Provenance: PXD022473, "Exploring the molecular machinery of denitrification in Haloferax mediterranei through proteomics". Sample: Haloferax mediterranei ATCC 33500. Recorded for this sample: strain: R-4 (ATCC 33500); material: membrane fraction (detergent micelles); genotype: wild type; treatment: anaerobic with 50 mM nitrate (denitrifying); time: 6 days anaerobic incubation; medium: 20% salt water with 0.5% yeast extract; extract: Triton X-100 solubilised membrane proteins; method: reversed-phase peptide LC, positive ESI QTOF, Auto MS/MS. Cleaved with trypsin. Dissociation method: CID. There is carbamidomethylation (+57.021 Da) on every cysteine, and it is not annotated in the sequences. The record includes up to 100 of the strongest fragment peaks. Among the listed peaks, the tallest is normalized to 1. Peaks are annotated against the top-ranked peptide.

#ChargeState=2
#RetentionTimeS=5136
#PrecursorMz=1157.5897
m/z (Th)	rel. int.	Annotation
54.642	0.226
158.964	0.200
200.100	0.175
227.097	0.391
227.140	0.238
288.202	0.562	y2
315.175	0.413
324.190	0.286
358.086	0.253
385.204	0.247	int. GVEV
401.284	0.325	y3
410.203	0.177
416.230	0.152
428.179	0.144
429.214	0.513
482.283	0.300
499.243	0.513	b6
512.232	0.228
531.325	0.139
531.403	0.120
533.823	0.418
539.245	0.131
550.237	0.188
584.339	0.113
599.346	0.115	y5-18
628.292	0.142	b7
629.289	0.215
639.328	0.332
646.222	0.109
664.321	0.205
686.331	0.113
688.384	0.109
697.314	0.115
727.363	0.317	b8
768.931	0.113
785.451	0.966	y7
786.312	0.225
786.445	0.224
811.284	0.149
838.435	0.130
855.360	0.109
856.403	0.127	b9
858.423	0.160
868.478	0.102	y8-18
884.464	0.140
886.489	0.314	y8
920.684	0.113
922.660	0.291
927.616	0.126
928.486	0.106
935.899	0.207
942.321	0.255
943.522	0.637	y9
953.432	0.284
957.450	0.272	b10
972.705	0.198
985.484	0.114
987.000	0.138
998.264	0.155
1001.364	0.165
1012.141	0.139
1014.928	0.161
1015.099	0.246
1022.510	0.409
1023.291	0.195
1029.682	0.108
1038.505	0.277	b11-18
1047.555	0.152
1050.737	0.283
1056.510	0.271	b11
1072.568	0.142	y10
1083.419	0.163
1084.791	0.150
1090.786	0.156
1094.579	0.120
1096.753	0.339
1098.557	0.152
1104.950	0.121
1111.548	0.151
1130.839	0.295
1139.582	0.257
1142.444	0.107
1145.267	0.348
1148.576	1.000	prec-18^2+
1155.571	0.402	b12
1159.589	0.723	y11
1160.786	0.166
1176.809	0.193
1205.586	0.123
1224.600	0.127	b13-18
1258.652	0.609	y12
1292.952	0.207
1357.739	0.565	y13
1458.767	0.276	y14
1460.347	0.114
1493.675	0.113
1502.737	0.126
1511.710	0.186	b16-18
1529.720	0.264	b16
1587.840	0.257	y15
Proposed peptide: AEAAGVEVETVVSEGTPASEILR, 99%
Molecular formula: C98H164N26O38 | Theoretical neutral mass: 2313.1700 Da | Bonds covered: 13 of 22 | Protein match: Stress response protein (usp, I3R3W1) | Position in protein: 75-97 | Taxon: Haloferax mediterranei | Observed mass: 2313.165 Da | Stretches of unproven order: A1-V6, P17-E20, L22-R23